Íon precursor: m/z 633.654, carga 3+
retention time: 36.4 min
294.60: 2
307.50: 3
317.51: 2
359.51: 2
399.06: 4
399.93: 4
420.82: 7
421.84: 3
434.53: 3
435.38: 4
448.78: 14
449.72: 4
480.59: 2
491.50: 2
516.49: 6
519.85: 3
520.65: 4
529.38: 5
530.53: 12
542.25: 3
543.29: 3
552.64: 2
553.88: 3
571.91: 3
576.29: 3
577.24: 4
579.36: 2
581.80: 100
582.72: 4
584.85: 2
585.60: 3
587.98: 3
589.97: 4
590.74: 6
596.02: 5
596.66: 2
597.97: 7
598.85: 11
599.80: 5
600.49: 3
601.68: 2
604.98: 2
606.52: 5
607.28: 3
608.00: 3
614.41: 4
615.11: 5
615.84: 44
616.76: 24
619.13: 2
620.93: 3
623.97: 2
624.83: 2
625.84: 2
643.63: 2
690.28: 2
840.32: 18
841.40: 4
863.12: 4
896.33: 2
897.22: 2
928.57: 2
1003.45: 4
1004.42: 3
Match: ERPNHYVYPEPVKDR
Certainty: 90%
PTMs: none; Elemental formula: C85H127N25O25; Monoisotopic mass: 1897.9435 Da; Bonds covered: 3 of 14; Residues the ladder does not order: E1-V7, P9-E10, P11-R15
Explained peaks: 614.41 (y5); 840.32 (y7); 420.82 (y7^2); 1003.45 (y8); 896.33 (b7); 448.78 (b7^2); 530.53 (b8^2); 841.40 (y7 M+1); 1004.42 (y8 M+1)

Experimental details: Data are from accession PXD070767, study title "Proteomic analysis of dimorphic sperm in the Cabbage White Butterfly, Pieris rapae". Source organism: Pieris rapae rapae. The sample: health: wild-caught adult male. Digestion protease: trypsin. Acquired on Orbitrap Fusion Lumos with CID. Fragment tolerance: 0.5 m/z.